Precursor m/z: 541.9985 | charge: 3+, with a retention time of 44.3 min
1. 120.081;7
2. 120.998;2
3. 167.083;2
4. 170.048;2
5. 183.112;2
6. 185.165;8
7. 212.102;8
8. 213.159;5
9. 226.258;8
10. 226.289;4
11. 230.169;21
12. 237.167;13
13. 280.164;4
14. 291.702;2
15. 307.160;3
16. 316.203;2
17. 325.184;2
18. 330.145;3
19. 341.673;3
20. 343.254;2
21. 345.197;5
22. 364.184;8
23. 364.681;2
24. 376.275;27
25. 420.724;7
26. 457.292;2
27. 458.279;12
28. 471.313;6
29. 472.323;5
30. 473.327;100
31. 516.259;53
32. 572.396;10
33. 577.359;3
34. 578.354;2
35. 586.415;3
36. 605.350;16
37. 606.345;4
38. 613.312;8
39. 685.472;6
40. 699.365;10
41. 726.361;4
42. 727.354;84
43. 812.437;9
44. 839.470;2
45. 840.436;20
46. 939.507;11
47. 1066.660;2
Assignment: (+229.16)-GNDPNIVIVPK(+229.16) (firm, 99%)
Molecular formula: C68[13C]8H128N16[15N]2O20 | Theoretical neutral mass: 1622.9761 Da | Mass error: -1.5 ppm | Protein: Protein PRRC2B (PRRC2B, Q5JSZ5) | Location: 72-82 | Organism: Homo sapiens | Residues the ladder does not order: G1-D3
What each peak is:
376.275: y1
473.327: y2
237.167: y2²⁺
572.396: y3
685.472: y4
516.259: b3
613.312: b4
727.354: b5
840.436: b6
939.507: b7
185.165: int IV-CO
212.102: int PN
213.159: int IV
325.184: int PNI
230.169: cleaved tag

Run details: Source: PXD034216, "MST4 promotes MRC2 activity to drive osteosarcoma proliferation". Sample: Homo sapiens. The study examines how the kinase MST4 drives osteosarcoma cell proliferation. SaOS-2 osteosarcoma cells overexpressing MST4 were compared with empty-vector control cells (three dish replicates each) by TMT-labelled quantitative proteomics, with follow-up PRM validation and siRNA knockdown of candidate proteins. Recorded for this sample: strain: SaOS-2; material: osteosarcoma cells; tmt mix: MST4 overexpression and empty vector control, three replicates each. The proteins were cleaved with trypsin. For these measurements the instrument was Orbitrap Fusion and fragmentation was done by HCD.